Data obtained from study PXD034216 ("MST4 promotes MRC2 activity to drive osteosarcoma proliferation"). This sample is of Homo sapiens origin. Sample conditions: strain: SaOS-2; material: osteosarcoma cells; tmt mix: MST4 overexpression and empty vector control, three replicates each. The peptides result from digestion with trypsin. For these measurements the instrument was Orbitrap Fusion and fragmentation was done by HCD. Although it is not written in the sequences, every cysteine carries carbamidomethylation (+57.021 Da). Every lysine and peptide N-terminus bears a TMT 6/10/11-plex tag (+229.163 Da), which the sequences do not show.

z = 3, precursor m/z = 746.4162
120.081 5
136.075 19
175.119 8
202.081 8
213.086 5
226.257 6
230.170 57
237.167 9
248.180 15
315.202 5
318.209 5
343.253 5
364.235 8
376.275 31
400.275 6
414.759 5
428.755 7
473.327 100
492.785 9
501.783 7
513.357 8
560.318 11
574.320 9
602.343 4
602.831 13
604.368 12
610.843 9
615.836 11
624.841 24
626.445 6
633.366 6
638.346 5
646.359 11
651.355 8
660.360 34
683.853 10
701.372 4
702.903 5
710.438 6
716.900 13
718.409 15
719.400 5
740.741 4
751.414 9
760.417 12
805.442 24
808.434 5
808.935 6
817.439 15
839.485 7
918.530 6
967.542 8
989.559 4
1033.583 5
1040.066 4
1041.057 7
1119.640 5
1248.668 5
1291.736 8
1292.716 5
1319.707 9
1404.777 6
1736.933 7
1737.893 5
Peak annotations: Y immonium at 136.075 | internal-SN at 202.081 | tag ion at 230.170 | y2(2+) at 237.167 | b1 at 343.253 | b4(2+) at 364.235 | y1 at 376.275 | b5(2+) at 428.755 | y2 at 473.327 | b6(2+) at 492.785 | b7(2+) at 574.320 | y3 at 604.368 | b8-H2O(2+) at 615.836 | b8(2+) at 624.841 | b9-H2O(2+) at 651.355 | b9(2+) at 660.360 | b4-NH3 at 710.438 | b10(2+) at 716.900 | y4 at 718.409 | precursor-NH3(3+) at 740.741 | b11-H2O(2+) at 751.414 | b11(2+) at 760.417 | y5 at 805.442 | b12-H2O(2+) at 808.434 | b12-H2O(2+) isotope at 808.935 | b12(2+) at 817.439 | b5-NH3 at 839.485 | y6 at 918.530 | b6-NH3 at 967.542 | y7 at 989.559 | b8 at 1248.668 | b9 at 1319.707
Candidates, best first:
* IIRDEQYTALSNMPK	near certain, 99%
Modifications: only the fixed ones
Elemental formula: C93[13C]8H167N23[15N]2O29S
Calculated monoisotopic mass: 2236.2291 Da
Mass error: -1.1 ppm
Explained intensity: 70%
Cleavages seen: 12 of 14
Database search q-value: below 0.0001
Measured neutral mass: 2236.227 Da
Order not shown by the fragments: I2-D4